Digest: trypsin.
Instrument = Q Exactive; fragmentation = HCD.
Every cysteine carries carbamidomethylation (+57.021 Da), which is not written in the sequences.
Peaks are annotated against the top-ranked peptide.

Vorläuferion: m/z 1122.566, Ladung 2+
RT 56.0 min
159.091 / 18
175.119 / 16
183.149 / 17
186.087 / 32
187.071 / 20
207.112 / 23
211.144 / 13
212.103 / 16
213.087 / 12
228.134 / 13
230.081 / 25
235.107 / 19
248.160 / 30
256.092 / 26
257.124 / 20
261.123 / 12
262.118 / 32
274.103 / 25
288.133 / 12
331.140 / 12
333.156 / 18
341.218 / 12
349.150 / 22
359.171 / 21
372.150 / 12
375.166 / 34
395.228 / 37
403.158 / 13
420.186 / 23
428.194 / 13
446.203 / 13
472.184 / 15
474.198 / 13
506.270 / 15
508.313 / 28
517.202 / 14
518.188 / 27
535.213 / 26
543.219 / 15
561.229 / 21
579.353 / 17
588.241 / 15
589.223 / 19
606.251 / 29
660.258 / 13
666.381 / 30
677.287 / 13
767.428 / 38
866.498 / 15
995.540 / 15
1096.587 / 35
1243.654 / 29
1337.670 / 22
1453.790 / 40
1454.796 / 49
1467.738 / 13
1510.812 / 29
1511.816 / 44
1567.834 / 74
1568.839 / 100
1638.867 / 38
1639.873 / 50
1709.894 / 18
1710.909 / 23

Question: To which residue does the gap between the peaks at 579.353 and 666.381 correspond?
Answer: It works out to 87.028, which fits serine (S) (residue mass 87.032).

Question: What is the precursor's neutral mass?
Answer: 2243.117 Da, from (m/z − 1.00728) × 2.

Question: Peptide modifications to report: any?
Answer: No, nothing to report.

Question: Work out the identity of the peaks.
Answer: 248.160: y2 +TK, 395.228: y3 +F, 508.313: y4 +L, 579.353: y5 +A, 666.381: y6 +S, 767.428: y7 +T, 866.498: y8 +V, 995.540: y9 +E, 1096.587: y10 +T, 1243.654: y11 +F, 1453.790: y13 +PL, 1510.812: y14 +G, 1567.834: y15 +G, 1638.867: y16 +A, 1709.894: y17 +A, 187.071: b2 +AD, 274.103: b3 +S, 535.213: b5 +FN, 606.251: b6 +A, 677.287: b7 +A, 256.092: b3-H2O, 403.158: b4-H2O, 517.202: b5-H2O, 518.188: b5-NH3, 588.241: b6-H2O, 589.223: b6-NH3, 660.258: b7-NH3, 183.149: internal PL-CO, 186.087: internal NA, 207.112: internal SF-CO, 211.144: internal PL, 212.103: internal GGP, 235.107: internal SF, 257.124: internal NAA, 262.118: internal FN, 331.140: internal SFN-H2O, 333.156: internal FNA, 349.150: internal SFN, 420.186: internal SFNA, 1454.796: y13 M+1, 1511.816: y14 M+1, 1568.839: y15 M+1, 1639.873: y16 M+1, 1710.909: y17 M+1

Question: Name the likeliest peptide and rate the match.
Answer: ADSFNAAGGPLFTEVTSALFTK
Posterior probability: 0.99

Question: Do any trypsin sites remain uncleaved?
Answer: The peptide contains none.

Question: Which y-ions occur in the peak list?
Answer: y2, y3, y4, y5, y6, y7, y8, y9, y10, y11, y13, y14, y15, y16 and y17.

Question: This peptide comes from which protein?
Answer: Pyruvate flavodoxin/ferredoxin oxidoreductase domain protein (Cthe_2392, A3DI15, Acetivibrio thermocellus), residues 322 to 343.